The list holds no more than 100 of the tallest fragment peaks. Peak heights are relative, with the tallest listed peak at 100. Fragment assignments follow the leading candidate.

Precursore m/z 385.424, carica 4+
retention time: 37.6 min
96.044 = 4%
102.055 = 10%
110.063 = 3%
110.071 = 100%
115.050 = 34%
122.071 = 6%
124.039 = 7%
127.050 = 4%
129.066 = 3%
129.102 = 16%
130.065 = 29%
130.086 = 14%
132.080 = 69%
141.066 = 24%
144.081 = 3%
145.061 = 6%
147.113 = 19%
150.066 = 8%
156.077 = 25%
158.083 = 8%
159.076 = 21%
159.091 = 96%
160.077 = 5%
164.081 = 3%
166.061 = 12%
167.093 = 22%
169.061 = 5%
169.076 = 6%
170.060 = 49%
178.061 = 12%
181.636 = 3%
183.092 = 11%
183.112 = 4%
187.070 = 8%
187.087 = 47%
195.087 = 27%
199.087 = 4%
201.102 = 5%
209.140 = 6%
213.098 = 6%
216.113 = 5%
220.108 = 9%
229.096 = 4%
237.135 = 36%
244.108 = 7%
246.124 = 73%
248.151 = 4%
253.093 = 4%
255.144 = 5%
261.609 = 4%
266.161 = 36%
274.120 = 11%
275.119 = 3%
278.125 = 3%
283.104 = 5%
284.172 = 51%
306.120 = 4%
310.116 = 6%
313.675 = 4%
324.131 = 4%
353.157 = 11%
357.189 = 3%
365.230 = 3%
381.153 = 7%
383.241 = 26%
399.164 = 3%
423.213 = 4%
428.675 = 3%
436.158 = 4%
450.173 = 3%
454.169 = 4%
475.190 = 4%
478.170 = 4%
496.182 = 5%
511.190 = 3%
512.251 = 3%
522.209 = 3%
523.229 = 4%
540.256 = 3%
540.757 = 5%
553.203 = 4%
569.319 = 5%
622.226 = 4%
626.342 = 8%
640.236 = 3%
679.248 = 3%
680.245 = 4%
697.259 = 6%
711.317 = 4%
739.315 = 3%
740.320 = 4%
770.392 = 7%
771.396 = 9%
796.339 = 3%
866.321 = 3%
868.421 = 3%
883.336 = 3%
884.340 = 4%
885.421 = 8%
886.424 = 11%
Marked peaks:
y1 +K 147.113
y2 +H 284.172
y3 +V 383.241
y4 +W 569.319
y5 +G 626.342
y5(2+) 313.675
y6(2+) +S 357.189
y7 +G 770.392
y8 +N[+0.9840] 885.421
y10(2+) +GH 540.256
b2 +SW 274.120
y1-18 129.102
y1-17 130.086
y2-18 266.161
y3-18 365.230
a2 246.124
int. EGH-18 306.120
int. GHN[+0.9840] 310.116
int. EGH 324.131
int. GEGH 381.153
int. WVH 423.213
imm. E 102.055
imm. H 110.071
imm. W 159.091
Proposed peptide: SWGEGHN[+0.9840]GSGWVHK
Certainty: confident, 98%
Runners-up: none close
Backbone bonds with an ion: 10 of 13

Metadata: Organism of origin: Arabidopsis thaliana. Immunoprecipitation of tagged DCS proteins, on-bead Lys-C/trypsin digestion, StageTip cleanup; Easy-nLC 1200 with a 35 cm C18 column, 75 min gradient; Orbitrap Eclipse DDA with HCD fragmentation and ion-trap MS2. Experimental condition: genotype: DCS3 overexpression (HA tag); treatment: immunoprecipitation bait DCS3 (HA tag). Digestion was done with trypsin. Ions fragmented via HCD.